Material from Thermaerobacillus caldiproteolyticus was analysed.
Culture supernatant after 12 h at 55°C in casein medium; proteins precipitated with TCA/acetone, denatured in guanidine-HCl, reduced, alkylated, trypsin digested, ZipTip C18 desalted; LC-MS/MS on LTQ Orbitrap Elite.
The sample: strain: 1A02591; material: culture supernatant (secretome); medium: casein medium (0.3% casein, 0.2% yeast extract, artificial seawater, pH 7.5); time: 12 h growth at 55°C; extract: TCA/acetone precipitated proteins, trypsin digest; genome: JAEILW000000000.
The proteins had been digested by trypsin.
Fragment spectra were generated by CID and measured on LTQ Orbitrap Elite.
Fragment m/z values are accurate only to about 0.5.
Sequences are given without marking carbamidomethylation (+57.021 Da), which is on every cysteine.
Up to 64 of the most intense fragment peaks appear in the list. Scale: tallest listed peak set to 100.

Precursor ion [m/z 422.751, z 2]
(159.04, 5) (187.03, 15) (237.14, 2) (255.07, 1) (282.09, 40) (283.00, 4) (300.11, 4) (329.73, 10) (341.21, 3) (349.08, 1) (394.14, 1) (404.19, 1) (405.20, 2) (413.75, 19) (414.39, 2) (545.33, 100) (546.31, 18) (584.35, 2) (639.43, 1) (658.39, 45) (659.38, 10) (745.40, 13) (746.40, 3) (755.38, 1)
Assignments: 545.33 -> y5; 658.39 -> y6; 329.73 -> y6++; 745.40 -> y7; 187.03 -> b2; 300.11 -> b3; 282.09 -> b3-H2O; 159.04 -> a2; 413.75 -> parent-H2O++; 546.31 -> y5 isotope; 659.38 -> y6 isotope; 746.40 -> y7 isotope
First choice: VSIPVMAK
Reliability: near certain
Next best: -
Formula: C38H69N9O10S
Peptide ends: one end was not made by the enzyme